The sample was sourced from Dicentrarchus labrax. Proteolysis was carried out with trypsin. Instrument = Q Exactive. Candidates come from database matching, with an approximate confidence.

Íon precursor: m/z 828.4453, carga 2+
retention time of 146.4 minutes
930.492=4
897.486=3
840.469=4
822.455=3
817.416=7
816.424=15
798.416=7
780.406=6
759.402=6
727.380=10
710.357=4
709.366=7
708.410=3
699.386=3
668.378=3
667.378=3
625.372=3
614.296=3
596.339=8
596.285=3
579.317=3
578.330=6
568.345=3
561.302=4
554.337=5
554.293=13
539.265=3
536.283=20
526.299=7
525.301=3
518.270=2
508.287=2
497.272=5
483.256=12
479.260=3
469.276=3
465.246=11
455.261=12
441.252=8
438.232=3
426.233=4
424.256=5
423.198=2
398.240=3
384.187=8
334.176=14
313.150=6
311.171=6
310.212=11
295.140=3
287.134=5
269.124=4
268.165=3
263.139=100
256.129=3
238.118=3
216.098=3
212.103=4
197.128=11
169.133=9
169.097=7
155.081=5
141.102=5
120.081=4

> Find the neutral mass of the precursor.
It is 1654.876 Da, since (m/z − 1.00728) × 2 gives that value.

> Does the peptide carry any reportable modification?
Modifications to report: none.

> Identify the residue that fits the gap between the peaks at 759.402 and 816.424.
The residue mass of glycine (G) is 57.021, which matches the gap of 57.022.

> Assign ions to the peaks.
y(2) 263.139
y(3) 334.176
y(8) 759.402
y(9) 816.424
b(3) 287.134
b(4) 384.187
b(5) 483.256
b(6) 596.339
b(7) 727.380
b(8) 840.469
b(9) 897.486
y(9)-H2O 798.416
b(2)-H2O 155.081
b(3)-H2O 269.124
b(5)-H2O 465.246
b(6)-H2O 578.330
b(6)-NH3 579.317
b(7)-H2O 709.366
b(7)-NH3 710.357
b(8)-H2O 822.455
a(5) 455.261
a(6) 568.345
a(7) 699.386
int. AP-CO 141.102
int. AP 169.097
int. PV-CO 169.133
int. PV 197.128
int. NP 212.103
int. TN 216.098
int. PGT-H2O 238.118
int. PGT 256.129
int. IGP 268.165
int. TNP-H2O 295.140
int. PVI 310.212
int. NPV 311.171
int. TNP 313.150
int. NPVI 424.256
int. PGTGI 426.233
int. PVIM 441.252
int. PGTGIA 497.272
int. PVIMI 554.337
Imm-F 120.081

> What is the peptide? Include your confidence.
1) ATNPVIMIGPGTGIAPF, probability 99%

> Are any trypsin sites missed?
Count: 0.

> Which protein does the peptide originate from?
NADPH--cytochrome P450 reductase (POR, A0A8C4E776), residues 527 to 543 (shared; other genes: 1).

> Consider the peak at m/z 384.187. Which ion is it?
m/z 384.187 is b(4): the first 4 residues (ATNP), charge 1+.

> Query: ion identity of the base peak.
m/z 263.139, ion y(2), the last 2 residues (PF), charge 1+.